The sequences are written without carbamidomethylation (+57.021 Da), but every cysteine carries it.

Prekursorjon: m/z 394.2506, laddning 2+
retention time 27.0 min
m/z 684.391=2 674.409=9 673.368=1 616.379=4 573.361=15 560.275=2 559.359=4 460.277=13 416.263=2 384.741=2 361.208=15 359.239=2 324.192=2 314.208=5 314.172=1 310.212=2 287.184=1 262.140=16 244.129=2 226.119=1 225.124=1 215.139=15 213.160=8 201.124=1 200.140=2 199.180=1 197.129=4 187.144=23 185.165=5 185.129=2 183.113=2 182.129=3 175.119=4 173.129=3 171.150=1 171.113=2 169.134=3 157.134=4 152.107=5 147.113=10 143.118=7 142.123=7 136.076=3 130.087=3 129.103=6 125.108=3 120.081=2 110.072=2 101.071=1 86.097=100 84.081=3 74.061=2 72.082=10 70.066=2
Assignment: LTIVVDK (confidence 99%)
Chemical formula: C36H66N8O11; Cleavages seen: 6 of 6; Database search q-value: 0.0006; Protein match: Protease SohB (sohB, A0A6L9JRQ3); Observed mass: 786.487 Da; Residues whose order the peaks leave open: none
Peak labels: 72.08 imm V, 74.06 imm T, 84.08 imm K-NH3, 86.10 imm L/I, 129.10 y1-H2O, 130.09 y1-NH3, 147.11 y1, 185.17 int. IV-CO, 187.14 a2, 197.13 b2-H2O, 213.16 int. IV, 215.14 b2, 244.13 y2-H2O, 262.14 y2, 287.18 y5²⁺, 310.21 b3-H2O, 314.17 int. VVD, 314.21 int. TIV, 361.21 y3, 460.28 y4, 573.36 y5, 674.41 y6

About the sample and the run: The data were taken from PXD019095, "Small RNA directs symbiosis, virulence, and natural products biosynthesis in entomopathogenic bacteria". The sample under study is from Photorhabdus laumondii. Protein digestion was performed with trypsin. Note that the instrument was Q Exactive.